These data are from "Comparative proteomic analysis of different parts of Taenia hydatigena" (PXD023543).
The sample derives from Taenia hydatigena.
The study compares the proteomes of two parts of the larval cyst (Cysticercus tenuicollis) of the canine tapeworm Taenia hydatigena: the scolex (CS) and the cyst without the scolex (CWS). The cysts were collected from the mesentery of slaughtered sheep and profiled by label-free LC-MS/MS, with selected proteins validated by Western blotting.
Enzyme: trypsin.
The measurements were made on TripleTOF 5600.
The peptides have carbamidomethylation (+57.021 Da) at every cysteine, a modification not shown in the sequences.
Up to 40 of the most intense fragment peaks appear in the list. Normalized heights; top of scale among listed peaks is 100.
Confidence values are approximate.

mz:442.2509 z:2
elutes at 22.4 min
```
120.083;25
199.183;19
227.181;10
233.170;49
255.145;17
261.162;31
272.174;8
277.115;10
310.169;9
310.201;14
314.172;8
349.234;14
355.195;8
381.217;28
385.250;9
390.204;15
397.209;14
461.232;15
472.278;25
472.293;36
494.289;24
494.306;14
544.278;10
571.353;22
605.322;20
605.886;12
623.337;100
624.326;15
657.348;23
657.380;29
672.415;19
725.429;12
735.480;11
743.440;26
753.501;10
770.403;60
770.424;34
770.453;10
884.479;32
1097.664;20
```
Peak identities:
* 120.08 = immonium F
* 261.16 = b2
* 314.17 = internal EIA
* 381.22 = y3
* 390.20 = b3
* 494.29 = y4
* 605.32 = y5-H2O
* 623.34 = y5
* 770.40 = y6
Interpretation: LFEIAYK
Certainty: fairly confident
Molecular formula: C44H66N8O11 | Theoretical neutral mass: 882.4851 Da | Matched intensity: 36% | Observed mass: 882.487 Da